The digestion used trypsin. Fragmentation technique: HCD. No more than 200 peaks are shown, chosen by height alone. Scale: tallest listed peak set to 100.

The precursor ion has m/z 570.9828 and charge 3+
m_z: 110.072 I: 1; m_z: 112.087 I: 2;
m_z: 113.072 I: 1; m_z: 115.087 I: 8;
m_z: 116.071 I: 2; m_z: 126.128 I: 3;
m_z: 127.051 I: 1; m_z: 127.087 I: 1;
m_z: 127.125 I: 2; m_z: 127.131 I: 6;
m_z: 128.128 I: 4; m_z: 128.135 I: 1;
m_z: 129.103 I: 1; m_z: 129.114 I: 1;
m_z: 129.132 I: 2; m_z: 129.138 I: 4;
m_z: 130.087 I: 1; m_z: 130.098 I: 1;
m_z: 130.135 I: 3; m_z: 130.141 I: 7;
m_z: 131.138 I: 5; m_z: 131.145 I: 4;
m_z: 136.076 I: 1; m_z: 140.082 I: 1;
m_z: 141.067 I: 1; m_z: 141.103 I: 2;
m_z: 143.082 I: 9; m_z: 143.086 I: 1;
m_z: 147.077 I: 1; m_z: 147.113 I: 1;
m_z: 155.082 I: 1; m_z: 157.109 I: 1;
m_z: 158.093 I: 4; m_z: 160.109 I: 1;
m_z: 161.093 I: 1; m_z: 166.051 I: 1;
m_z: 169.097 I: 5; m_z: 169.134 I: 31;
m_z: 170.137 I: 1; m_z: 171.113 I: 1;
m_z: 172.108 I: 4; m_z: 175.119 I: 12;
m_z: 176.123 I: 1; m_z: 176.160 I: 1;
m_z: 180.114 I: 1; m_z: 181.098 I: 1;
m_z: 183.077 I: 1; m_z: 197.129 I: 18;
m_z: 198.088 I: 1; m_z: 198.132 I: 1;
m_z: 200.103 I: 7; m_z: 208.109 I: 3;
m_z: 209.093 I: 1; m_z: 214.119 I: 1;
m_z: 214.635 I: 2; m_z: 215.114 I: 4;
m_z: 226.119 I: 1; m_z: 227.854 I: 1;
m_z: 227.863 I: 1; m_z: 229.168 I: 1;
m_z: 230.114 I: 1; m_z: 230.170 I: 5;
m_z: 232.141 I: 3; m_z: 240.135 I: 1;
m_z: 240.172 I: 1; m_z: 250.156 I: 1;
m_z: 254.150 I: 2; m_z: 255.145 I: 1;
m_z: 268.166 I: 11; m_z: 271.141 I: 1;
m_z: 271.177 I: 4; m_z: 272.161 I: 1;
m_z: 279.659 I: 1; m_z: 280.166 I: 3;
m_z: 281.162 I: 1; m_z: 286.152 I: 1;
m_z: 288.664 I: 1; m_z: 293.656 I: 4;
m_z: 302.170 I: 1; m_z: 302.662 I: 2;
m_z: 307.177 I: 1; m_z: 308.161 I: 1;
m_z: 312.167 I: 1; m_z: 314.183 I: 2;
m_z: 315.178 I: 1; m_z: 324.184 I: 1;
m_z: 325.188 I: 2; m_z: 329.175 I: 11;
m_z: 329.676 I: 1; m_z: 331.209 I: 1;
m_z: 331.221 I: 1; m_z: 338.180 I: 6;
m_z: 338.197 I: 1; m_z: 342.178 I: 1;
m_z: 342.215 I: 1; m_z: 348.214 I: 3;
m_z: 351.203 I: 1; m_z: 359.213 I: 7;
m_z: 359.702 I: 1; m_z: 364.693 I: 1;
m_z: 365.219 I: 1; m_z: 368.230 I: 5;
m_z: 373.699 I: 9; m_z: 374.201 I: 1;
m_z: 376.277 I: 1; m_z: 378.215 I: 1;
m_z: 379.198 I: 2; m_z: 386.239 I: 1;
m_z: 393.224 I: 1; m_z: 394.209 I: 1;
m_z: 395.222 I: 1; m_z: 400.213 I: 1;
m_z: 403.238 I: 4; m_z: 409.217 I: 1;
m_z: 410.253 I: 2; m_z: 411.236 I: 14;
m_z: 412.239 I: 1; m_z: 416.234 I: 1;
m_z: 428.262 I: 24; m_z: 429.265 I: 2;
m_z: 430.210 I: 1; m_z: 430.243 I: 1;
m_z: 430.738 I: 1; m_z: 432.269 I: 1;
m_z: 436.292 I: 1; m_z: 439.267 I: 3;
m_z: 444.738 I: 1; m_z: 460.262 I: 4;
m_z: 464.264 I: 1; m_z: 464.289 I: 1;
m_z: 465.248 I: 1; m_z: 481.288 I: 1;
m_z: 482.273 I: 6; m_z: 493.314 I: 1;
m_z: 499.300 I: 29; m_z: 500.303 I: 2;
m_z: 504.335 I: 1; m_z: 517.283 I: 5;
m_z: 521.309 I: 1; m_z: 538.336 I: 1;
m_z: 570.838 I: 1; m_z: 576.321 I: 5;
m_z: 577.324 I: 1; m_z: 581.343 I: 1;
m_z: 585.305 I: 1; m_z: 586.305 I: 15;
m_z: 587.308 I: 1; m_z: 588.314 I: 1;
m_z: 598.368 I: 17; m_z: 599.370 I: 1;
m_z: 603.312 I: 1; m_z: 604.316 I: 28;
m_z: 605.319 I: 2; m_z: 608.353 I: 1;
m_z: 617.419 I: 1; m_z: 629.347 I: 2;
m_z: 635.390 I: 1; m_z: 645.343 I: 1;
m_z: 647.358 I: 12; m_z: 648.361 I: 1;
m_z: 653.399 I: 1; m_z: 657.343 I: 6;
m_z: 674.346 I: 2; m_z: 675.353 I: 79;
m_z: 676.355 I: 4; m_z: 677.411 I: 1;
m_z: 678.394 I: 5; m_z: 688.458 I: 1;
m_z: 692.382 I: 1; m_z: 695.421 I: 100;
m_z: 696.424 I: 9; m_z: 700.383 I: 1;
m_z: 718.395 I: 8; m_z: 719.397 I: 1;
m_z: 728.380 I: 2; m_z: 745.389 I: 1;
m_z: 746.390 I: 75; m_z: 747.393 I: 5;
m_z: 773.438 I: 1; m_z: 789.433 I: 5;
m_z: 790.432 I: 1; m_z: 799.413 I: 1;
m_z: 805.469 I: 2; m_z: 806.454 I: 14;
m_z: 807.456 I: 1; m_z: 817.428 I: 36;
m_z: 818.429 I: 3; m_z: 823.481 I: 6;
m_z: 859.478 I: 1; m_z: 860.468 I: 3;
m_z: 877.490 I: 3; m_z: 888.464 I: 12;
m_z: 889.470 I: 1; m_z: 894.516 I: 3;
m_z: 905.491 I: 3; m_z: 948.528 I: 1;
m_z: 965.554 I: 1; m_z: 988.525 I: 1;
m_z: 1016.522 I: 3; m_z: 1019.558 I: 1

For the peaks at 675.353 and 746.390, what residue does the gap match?
The spacing comes out at 71.037. That corresponds to alanine (A), residue mass 71.037.

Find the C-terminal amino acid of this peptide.
Arginine, i.e. R.

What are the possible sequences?
[TMT6plex]-ETGSAAAAQPVAPVGR - 99%

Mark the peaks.
112.09 -> imm R-NH3 | 115.09 -> internal-AA-CO | 126.13 -> reporter ion | 127.13 -> reporter ion | 127.13 -> reporter ion | 128.13 -> reporter ion | 128.14 -> reporter ion | 129.11 -> imm R | 129.13 -> reporter ion | 129.14 -> reporter ion | 130.14 -> reporter ion | 130.14 -> reporter ion | 131.14 -> reporter ion | 131.15 -> reporter ion | 141.10 -> internal-AP-CO | 143.08 -> internal-AA | 157.11 -> y1-H2O | 158.09 -> y1-NH3 | 169.10 -> internal-AP | 169.13 -> internal-PV-CO | 170.14 -> internal-PV-CO 13C | 171.11 -> internal-VA | 172.11 -> internal-AQ-CO | 175.12 -> y1 | 176.12 -> y1 13C | 197.13 -> internal-PV | 198.13 -> internal-PV 13C | 200.10 -> internal-AQ | 214.12 -> internal-AAA | 214.64 -> y4^2+ | 215.11 -> y2-NH3 | 226.12 -> internal-QP | 230.11 -> internal-SAA | 230.17 -> whole tag | 232.14 -> y2 | 250.16 -> y5^2+ | 254.15 -> internal-PVG | 268.17 -> internal-PVA | 271.14 -> internal-AAQ | 314.18 -> y3-NH3 | 325.19 -> internal-QPV | 331.21 -> y3 | 331.22 -> a1 | 342.18 -> internal-AAAQ | 348.21 -> y7^2+ | 359.21 -> b1 | 365.22 -> internal-PVAP | 410.25 -> y4-H2O | 411.24 -> y4-NH3 | 412.24 -> y4-NH3 13C | 428.26 -> y4 | 429.27 -> y4 13C | 432.27 -> a2 | 460.26 -> b2 | 464.29 -> internal-PVAPV | 482.27 -> y5-NH3 | 499.30 -> y5 | 500.30 -> y5 13C | 517.28 -> b3 | 521.31 -> internal-PVAPVG | 576.32 -> a4 | 577.32 -> a4 13C | 581.34 -> y6-NH3 | 586.31 -> b4-H2O | 587.31 -> b4-H2O 13C | 588.31 -> b4-H2O 13C2 | 598.37 -> y6 | 599.37 -> y6 13C | 604.32 -> b4 | 605.32 -> b4 13C | 647.36 -> a5 | 648.36 -> a5 13C | 657.34 -> b5-H2O | 675.35 -> b5 | 676.36 -> b5 13C | 678.39 -> y7-NH3 | 695.42 -> y7 | 696.42 -> y7 13C | 718.40 -> a6 | 719.40 -> a6 13C | 728.38 -> b6-H2O | 746.39 -> b6 | 747.39 -> b6 13C | 789.43 -> a7 | 790.43 -> a7 13C | 799.41 -> b7-H2O | 806.45 -> y8-NH3 | 807.46 -> y8-NH3 13C | 817.43 -> b7 | 818.43 -> b7 13C | 823.48 -> y8 | 860.47 -> a8 | 877.49 -> y9-NH3 | 888.46 -> b8 | 889.47 -> b8 13C | 894.52 -> y9 | 948.53 -> y10-NH3 | 965.55 -> y10 | 988.53 -> a9 | 1016.52 -> b9 | 1019.56 -> y11-NH3

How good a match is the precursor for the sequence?
The m/z should be 570.9827 in theory, so the error is +0.1 ppm.